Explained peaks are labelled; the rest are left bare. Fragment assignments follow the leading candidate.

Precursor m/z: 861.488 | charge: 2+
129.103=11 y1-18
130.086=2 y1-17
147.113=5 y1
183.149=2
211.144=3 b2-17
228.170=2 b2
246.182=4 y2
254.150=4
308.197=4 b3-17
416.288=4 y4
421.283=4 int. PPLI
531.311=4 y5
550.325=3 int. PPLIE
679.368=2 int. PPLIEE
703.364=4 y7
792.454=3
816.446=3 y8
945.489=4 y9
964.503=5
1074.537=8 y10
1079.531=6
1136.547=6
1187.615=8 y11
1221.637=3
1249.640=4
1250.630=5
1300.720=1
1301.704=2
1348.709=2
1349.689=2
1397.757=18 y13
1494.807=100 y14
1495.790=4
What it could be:
1) VKPPLIEELGDDGLVK | 99%
PTMs: none | Elemental formula: C78H132N18O25 | Monoisotopic mass: 1720.9611 Da | Intensity explained: 79% | Bond coverage: 11 of 15 | Species: Trichoplusia ni | Neutral mass: 1720.961 Da | Order not shown by the fragments: V1-K2, P4-L5, G10-D11, G13-L14

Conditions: Species listed for the study: Spodoptera frugiperda and Trichoplusia ni. Protein cleavage by trypsin. Peaks come from MaxQuant's processed lists, in which most multiply charged fragments are given as 1+.